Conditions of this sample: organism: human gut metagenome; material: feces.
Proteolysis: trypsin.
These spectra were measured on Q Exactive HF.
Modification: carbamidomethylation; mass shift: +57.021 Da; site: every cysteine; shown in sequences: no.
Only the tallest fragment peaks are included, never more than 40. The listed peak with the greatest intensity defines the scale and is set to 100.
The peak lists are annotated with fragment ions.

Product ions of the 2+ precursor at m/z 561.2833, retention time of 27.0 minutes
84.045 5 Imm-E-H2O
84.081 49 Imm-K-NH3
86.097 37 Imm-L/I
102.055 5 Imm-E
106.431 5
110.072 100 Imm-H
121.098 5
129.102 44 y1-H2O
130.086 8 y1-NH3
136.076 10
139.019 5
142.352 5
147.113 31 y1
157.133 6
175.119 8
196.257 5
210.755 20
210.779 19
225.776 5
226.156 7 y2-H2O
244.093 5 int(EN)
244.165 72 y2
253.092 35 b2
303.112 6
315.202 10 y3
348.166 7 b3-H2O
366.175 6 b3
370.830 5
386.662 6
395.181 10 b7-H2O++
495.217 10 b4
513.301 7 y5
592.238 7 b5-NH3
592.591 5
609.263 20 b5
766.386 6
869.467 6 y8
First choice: HDLENPTAPK (secure)
Mods: none; Molecular formula: C48H76N14O17; Mass error: +0.7 ppm; Matched intensity: 80%; Cleavages seen: 7 of 9; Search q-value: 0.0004